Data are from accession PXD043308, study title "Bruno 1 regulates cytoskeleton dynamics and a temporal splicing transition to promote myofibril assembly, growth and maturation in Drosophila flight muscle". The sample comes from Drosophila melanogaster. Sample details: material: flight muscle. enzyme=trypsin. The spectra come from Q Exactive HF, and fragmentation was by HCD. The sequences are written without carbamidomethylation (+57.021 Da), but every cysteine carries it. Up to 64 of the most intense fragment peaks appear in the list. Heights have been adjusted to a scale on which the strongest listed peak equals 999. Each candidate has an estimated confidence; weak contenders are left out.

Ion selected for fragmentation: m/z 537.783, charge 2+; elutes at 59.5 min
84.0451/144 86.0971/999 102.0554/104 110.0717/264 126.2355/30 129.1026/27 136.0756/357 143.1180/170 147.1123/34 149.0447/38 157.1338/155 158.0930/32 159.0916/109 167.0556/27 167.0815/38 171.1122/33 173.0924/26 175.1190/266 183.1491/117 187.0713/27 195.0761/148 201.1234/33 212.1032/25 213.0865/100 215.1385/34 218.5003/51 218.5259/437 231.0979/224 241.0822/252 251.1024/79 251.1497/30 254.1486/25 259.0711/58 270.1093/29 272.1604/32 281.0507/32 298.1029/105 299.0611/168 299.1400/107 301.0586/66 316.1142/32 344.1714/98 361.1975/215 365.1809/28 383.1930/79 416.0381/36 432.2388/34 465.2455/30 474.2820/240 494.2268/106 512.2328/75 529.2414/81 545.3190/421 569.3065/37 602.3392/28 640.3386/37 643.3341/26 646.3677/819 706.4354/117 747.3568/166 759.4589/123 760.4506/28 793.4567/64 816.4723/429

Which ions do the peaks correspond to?
y1 +R = 175.1190, y2 +W = 361.1975, y3 +L = 474.2820, y4 +A = 545.3190, y5 +T = 646.3677, y7 +GL = 816.4723, b3 +EEG = 316.1142, y1-NH3 = 158.0930, y2-NH3 = 344.1714, b2-H2O = 241.0822, b3-H2O = 298.1029, b5-H2O = 512.2328, a1 = 102.0554, a2 = 231.0979, internal GL-CO = 143.1180, internal GL = 171.1122, internal TA = 173.0924, internal EG = 187.0713, internal LT = 215.1385, internal GLT-H2O = 254.1486, internal GLT = 272.1604, imm E-H2O = 84.0451, imm L/I = 86.0971, imm W = 159.0916

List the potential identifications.
EEGLTALWR
Probability: 99%
Next best: none close

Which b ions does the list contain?
b3.